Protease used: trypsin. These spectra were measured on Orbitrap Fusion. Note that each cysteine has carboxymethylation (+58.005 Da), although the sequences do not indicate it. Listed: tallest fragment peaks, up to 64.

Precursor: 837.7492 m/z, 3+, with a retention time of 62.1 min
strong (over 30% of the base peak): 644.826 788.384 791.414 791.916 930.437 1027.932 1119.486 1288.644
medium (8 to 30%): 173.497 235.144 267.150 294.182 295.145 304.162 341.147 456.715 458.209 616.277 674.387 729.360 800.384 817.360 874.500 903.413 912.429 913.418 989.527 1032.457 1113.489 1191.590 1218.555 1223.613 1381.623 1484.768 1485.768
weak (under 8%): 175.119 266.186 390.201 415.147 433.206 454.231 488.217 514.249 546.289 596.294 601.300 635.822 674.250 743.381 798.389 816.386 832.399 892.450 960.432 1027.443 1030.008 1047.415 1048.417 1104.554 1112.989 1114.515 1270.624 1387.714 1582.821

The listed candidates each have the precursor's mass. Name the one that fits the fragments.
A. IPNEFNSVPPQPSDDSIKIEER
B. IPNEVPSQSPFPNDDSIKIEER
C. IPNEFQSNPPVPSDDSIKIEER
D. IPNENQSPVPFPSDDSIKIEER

Choice C (IPNEFQSNPPVPSDDSIKIEER).

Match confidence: near certain, 98%
What each peak is:
| m/z | ion |
|---|---|
| 175.119 | y1 |
| 304.162 | y2 |
| 433.206 | y3 |
| 546.289 | y4 |
| 674.387 | y5 |
| 874.500 | y7 |
| 989.527 | y8 |
| 1104.554 | y9 |
| 1191.590 | y10 |
| 596.294 | y10²⁺ |
| 1288.644 | y11 |
| 644.826 | y11²⁺ |
| 1387.714 | y12 |
| 1484.768 | y13 |
| 791.414 | y14²⁺ |
| 454.231 | b4 |
| 601.300 | b5 |
| 729.360 | b6 |
| 816.386 | b7 |
| 930.437 | b8 |
| 1223.613 | b11 |
| 1270.624 | y11-H2O |
| 635.822 | y11-H2O²⁺ |
| 798.389 | b7-H2O |
| 912.429 | b8-H2O |
| 913.418 | b8-NH3 |
| 294.182 | int PPV |
| 341.147 | int PNE |
| 415.147 | int PSDD |
| 488.217 | int PNEF |
| 616.277 | int PNEFQ |
| 791.916 | y14²⁺ M+1 |
| 1485.768 | y13 M+1 |